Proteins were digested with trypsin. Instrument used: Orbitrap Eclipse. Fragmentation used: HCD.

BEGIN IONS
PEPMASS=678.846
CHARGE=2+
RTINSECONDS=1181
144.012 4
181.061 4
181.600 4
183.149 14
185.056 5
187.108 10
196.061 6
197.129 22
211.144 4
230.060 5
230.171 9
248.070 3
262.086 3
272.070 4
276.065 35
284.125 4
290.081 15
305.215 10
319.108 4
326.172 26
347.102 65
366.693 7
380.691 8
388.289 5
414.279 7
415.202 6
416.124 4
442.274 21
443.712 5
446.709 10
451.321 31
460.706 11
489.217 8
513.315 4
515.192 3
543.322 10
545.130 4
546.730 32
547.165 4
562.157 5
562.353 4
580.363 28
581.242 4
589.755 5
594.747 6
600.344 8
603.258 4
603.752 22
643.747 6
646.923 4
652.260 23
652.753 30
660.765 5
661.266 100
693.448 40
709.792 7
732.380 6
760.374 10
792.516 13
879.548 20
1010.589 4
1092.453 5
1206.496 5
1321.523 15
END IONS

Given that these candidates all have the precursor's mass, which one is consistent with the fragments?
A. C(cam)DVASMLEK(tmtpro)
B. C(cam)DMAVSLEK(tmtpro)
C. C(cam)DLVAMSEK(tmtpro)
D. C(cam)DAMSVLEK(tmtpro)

D = C(cam)DAMSVLEK(tmtpro). Number of matched b and y ions: 4 for A, 5 for B, 3 for C and 8 for D.

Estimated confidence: near certain, 99%
Matched peaks:
- 451.321: y1 +K(tmtpro)
- 580.363: y2 +E
- 693.448: y3 +L
- 792.516: y4 +V
- 879.548: y5 +S
- 1010.589: y6 +M
- 276.065: b2 +C(cam)D
- 347.102: b3 +A
- 562.353: y2-H2O
- 547.165: b5-H2O
- 248.070: a2
- 319.108: a3
- 305.215: whole tag